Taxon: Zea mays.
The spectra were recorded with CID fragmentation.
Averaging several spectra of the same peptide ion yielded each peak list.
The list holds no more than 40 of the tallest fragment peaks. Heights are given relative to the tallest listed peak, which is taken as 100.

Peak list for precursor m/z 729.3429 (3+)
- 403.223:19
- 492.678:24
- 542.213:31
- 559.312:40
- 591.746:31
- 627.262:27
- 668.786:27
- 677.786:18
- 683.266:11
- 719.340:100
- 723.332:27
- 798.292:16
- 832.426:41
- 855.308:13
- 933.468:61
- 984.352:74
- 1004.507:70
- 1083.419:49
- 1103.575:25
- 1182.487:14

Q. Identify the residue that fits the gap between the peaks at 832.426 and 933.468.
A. The gap is 101.042, which matches threonine (T), residue mass 101.048.

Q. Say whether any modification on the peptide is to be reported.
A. Yes, carbamidomethylation on C16.

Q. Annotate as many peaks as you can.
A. 403.223 (y3), 492.678 (b10++), 542.213 (b11++), 559.312 (y5), 591.746 (b12++), 627.262 (b13++), 668.786 (b14-H2O++), 677.786 (b14++), 683.266 (b7), 719.340 (y6), 723.332 (precursor-H2O+++), 798.292 (b8), 832.426 (y7), 855.308 (b9), 933.468 (y8), 984.352 (b10), 1004.507 (y9), 1083.419 (b11), 1103.575 (y10), 1182.487 (b12)

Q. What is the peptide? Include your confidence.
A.
1) GHGTSDQDGEVVATLC(+57.02)GVVER | 99%